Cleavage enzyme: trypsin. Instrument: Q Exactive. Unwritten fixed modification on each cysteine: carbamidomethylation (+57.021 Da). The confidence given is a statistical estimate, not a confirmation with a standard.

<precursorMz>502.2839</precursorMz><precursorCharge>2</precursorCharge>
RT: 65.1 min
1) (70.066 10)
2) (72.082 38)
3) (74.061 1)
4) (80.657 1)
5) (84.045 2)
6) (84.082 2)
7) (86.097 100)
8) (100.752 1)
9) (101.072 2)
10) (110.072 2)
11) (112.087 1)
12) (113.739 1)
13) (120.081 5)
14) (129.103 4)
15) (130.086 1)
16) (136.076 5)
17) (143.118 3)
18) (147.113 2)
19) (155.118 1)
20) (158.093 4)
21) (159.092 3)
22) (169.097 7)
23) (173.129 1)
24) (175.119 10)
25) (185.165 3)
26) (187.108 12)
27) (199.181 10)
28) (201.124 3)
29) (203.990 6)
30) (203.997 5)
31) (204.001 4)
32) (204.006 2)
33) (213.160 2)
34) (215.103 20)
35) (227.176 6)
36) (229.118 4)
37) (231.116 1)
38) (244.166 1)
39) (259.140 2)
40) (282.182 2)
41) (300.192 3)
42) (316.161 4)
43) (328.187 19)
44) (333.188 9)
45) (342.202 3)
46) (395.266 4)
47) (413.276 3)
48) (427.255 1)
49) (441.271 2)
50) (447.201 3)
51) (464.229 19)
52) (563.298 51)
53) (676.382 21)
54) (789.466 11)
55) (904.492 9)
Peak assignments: immonium L/I at 86.097, y5 at 563.298, immonium V at 72.082, y6 at 676.382, b2 at 215.103, y4 at 464.229, b3 at 328.187, a2 at 187.108, y7 at 789.466, y1 at 175.119, int(LI-CO) at 199.181, y3 at 333.188, y8 at 904.492, int(LI) at 227.176, y1-NH3 at 158.093, y3-NH3 at 316.161, int(DL) at 229.118, a3 at 300.192, y4-NH3 at 447.201, int(DLI) at 342.202, int(DL-CO) at 201.124, int(IV-CO) at 185.165, a4 at 413.276, b4 at 441.271, int(IV) at 213.160, y2-NH3 at 259.140, immonium T at 74.061, immonium R-NH3 at 112.087, int(VM) at 231.116
Sequence: VDLIVMGTR
Assignment confidence: 99%
Theoretical neutral mass: 1002.5532 Da; Precursor mass error: +0.0 ppm; Bonds covered: 7 of 8; Neutral mass: 1002.553 Da; Stretches of unproven order: G7-T8